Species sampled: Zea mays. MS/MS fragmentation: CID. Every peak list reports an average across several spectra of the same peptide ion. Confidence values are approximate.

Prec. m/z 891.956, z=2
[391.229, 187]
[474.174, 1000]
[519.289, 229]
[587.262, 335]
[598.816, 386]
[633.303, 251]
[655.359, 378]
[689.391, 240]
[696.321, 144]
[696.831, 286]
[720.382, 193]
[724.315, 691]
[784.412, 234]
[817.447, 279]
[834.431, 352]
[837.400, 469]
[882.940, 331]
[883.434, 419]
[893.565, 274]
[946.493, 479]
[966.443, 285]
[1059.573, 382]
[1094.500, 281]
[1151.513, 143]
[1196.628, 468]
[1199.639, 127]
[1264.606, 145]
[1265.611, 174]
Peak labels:
m/z 391.229: y3
m/z 474.174: b4
m/z 519.289: y4
m/z 587.262: b5
m/z 598.816: y10++
m/z 655.359: y11++
m/z 689.391: y6
m/z 696.321: a6
m/z 696.831: b12++
m/z 724.315: b6
m/z 817.447: y7
m/z 834.431: y14++
m/z 837.400: b7
m/z 882.940: parent-H2O++
m/z 883.434: parent-NH3++
m/z 946.493: y8
m/z 966.443: b8
m/z 1059.573: y9
m/z 1094.500: b9
m/z 1151.513: b10
m/z 1196.628: y10
m/z 1264.606: b11
m/z 1265.611: b11 M+1
Proposed peptides: {"DTQEIHLEQGLQMLK": "99%"}
Elemental formula: C76H127N21O26S | Matched intensity: 88% | Residues whose order the peaks leave open: T2-E4, M13-K15